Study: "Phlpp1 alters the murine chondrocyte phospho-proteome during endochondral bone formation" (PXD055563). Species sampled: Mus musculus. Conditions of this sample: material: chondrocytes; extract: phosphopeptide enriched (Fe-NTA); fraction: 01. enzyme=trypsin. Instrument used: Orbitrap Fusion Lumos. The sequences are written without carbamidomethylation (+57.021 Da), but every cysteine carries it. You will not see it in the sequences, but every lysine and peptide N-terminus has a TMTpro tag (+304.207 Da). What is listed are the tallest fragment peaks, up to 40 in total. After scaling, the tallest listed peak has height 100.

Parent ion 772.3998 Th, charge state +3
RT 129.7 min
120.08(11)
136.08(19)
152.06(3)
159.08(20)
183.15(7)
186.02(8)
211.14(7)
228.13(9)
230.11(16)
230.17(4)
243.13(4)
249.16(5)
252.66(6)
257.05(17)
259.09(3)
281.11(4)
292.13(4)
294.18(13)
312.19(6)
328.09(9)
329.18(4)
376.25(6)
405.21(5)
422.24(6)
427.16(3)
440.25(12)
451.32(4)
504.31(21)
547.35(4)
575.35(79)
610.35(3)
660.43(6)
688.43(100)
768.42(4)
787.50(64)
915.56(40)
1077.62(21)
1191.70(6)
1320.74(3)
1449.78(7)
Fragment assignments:
186.02	y1+ +S[Phospho]
257.05	y2+ +A
328.09	y3+ +A
427.16	y4+ +V
376.25	b1+ +A
504.31	b2+ +Q
575.35	b3+ +A
688.43	b4+ +L
787.50	b5+ +V
915.56	b6+ +Q
1191.70	b8+ +YL
1320.74	b9+ +E
1449.78	b10+ +E
159.08	y2-H3PO4+
230.11	y3-H3PO4+
329.18	y4-H3PO4+
768.42	y8-H3PO4+
547.35	a3+
660.43	a4+
183.15	internal PL-CO
211.14	internal PL
228.13	internal VQ
243.13	internal LE
259.09	internal EE
292.13	internal QY
294.18	internal PLT-H2O
312.19	internal PLT
405.21	internal QYL
440.25	internal PLTQ
610.35	internal PLTQVA
136.08	imm(Y)
Proposed sequence: AQALVQYLEEPLTQVAAS[Phospho]
Confidence: secure, 99%
Formula: C94[13C]7H165N22[15N]2O35P; Calculated monoisotopic mass: 2314.1782 Da; Intensity explained: 89%; Bond coverage: 13 of 17; From protein: Ragulator complex protein LAMTOR2 (Lamtor2, Q9JHS3)